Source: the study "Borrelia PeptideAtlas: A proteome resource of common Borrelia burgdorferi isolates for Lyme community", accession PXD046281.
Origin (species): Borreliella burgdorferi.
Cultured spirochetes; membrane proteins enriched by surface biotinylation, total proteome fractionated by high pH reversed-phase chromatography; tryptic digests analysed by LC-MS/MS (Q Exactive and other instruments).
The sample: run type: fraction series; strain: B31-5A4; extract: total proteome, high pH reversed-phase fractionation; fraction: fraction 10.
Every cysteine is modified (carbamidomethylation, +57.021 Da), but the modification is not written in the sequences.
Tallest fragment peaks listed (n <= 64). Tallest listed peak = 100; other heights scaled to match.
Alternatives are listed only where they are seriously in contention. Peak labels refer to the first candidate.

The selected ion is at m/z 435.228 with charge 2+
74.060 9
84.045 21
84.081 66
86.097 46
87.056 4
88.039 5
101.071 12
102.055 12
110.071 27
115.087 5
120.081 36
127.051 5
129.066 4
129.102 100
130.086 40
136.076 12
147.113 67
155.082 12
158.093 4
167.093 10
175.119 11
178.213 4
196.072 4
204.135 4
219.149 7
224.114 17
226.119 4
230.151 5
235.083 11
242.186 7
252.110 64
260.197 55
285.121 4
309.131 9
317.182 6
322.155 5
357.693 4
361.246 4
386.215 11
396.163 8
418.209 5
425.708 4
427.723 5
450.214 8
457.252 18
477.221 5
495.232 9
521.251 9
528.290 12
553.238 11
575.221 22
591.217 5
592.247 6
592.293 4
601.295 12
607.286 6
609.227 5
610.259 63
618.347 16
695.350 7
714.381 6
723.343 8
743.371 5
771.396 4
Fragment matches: y1 +K = 147.113, y2 +L = 260.197, b4 = 495.232, b5 +N(deam) = 610.259, b6 +L = 723.343, y1-18 = 129.102, y1-17 = 130.086, y2-18 = 242.186, b4-18 = 477.221, b5-18 = 592.247, a6 = 695.350, immonium K-17 = 84.081, immonium L/I = 86.097
Likeliest peptide: KGT(ph)KN(deam)LK [0.95]
Modified residues: phosphorylation on T3 and deamidation on N5
Formula: C34H65N10O14P
Calculated monoisotopic mass: 868.4419 Da
Intensity explained: 48%
Bonds covered: 3 of 6
Precursor neutral mass: 868.441 Da
Residues whose order the peaks leave open: K1-K4